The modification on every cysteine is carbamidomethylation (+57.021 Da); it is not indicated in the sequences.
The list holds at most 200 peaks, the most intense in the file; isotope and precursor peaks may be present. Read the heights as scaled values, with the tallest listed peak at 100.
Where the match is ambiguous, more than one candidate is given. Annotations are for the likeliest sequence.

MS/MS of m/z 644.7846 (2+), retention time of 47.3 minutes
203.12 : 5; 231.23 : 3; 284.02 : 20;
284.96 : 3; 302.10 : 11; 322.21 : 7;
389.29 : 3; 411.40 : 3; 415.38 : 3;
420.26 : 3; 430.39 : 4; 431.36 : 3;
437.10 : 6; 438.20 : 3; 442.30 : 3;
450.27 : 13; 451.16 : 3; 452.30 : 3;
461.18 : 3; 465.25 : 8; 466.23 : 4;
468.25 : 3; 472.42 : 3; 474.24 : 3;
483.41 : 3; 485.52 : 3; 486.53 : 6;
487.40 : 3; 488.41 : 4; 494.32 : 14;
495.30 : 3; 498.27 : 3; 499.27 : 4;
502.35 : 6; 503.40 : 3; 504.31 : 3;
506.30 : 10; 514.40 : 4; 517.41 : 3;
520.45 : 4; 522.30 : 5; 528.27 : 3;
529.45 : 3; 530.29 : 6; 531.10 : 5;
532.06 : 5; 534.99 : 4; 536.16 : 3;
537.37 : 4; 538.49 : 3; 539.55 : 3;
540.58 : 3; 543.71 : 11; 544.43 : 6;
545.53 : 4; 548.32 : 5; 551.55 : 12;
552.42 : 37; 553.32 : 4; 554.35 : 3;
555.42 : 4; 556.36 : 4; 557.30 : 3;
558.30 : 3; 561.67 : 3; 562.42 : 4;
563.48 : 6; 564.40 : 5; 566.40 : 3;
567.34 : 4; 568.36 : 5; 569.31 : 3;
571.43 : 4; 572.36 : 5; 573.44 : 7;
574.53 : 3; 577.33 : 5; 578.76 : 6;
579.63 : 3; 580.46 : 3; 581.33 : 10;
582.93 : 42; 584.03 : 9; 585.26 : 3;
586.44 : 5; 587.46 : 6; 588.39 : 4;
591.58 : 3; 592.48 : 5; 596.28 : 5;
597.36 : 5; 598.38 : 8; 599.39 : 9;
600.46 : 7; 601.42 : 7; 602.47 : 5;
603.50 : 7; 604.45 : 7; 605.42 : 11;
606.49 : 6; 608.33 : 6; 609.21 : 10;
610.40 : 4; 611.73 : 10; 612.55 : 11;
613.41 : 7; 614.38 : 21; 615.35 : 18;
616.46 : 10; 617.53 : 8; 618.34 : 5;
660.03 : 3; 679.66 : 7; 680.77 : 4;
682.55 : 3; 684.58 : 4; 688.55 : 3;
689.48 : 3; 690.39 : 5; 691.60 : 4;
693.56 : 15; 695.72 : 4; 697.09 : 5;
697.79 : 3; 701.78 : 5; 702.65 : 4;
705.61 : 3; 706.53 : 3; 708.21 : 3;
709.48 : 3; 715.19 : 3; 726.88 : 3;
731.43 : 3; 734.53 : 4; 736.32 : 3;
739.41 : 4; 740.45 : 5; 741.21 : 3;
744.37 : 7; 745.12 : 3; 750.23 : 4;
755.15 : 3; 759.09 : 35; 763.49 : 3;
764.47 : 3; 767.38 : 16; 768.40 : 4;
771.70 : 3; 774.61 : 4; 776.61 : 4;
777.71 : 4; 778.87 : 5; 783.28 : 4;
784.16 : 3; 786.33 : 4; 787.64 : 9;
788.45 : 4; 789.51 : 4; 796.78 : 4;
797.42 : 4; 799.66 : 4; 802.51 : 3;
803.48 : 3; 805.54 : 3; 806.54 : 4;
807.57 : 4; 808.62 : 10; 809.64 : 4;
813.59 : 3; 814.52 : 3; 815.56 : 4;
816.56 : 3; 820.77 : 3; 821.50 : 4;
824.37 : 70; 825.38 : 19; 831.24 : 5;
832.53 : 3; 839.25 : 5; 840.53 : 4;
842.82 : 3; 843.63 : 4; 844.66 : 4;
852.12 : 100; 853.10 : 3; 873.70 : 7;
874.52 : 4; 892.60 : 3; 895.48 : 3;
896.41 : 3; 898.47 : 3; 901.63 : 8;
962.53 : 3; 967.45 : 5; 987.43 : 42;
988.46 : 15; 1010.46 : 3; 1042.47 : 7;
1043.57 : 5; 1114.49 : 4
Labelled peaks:
b2 203.12
b3-18 284.02
b3 302.10
y2 322.21
y3 450.27
y3 13C 451.16
b4 465.25
y8^2 or a5 494.32
b5 522.30
y9^2 543.71
y4 581.33
y6 767.38
y6 13C 768.40
y7 824.37
y7 13C 825.38
b9 967.45
y8 987.43
y8 13C 988.46
b10 1114.49
Likeliest peptide: DSVYGEGMQFR
Confidence: 99%
Next best: none close
Precursor mass error: -0.6 ppm; Share of listed intensity explained: 21%; Backbone bonds with an ion: 8 of 10; Protein: Prohibitin (TCDM_03905, V5DJ73); Residues: 44-54; Species: Trypanosoma cruzi; Neutral mass: 1287.555 Da

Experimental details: The specimen is from Trypanosoma cruzi Dm28c. The protease used was trypsin. Tandem mass spectra were obtained on LTQ Orbitrap XL ETD. Fragments were measured at unit resolution, so match them within 0.5 m/z.